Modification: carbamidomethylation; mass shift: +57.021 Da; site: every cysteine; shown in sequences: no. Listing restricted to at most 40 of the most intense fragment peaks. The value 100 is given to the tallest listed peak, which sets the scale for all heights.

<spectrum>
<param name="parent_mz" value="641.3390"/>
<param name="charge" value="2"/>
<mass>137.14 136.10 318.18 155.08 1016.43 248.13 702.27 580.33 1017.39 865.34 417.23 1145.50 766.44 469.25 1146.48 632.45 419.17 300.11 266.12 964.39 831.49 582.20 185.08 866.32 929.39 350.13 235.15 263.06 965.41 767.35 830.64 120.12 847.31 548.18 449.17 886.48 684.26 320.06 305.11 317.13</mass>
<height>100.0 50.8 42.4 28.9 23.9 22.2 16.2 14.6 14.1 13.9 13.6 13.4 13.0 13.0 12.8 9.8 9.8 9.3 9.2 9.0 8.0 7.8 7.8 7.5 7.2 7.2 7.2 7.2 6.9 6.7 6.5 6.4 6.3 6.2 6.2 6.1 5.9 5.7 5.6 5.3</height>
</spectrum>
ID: K(+8.01)ESYSVYVYK(+8.01)
How sure: near certain
Modified residues: a heavy SILAC label on K1 and a heavy SILAC label on K10
Error: +0.9 ppm
Cleavages seen: 8 of 9
Fragment assignments:
136.10,Imm-Y
137.14,y1-H2O
155.08,y1
248.13,b2-H2O
266.12,b2
300.11,y2-H2O
318.18,y2
417.23,y3
580.33,y4
632.45,parent-H2O++
684.26,b6-H2O
702.27,b6
766.44,y6
767.35,y6 isotope
847.31,b7-H2O
865.34,b7
866.32,b7 isotope
929.39,y7
964.39,b8
965.41,b8 isotope
1016.43,y8
1017.39,y8 isotope
1145.50,y9

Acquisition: The sample derives from Homo sapiens. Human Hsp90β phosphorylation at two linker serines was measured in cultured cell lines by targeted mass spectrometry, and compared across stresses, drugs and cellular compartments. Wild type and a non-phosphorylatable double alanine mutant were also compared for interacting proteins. These spectra were measured on Orbitrap Fusion. Expect fragment mass errors of up to 0.5 m/z.